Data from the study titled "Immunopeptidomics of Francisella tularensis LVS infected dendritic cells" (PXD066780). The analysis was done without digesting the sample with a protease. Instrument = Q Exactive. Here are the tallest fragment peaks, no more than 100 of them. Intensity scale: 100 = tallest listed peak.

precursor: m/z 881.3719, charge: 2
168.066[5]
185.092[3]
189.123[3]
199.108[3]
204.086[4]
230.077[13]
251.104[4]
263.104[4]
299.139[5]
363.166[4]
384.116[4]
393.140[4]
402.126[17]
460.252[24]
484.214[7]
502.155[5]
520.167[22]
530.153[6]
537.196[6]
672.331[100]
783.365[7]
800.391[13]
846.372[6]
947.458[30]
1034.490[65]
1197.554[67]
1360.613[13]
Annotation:
189.12 y2
230.08 internal DN
251.10 internal YS
363.17 internal SFQ
384.12 b4-H2O
393.14 internal NDY
402.13 b4
460.25 y4
484.21 internal PDRD
672.33 y6
783.37 y7-NH3
800.39 y7
947.46 y8
1034.49 y9
1197.55 y10
1360.61 y11
Candidate peptides:
  GDNDYYSFQPDRDLG [99%]
PTMs: none
Elemental formula: C76H104N20O29
Bond coverage: 8 of 14
Precursor neutral mass: 1760.729 Da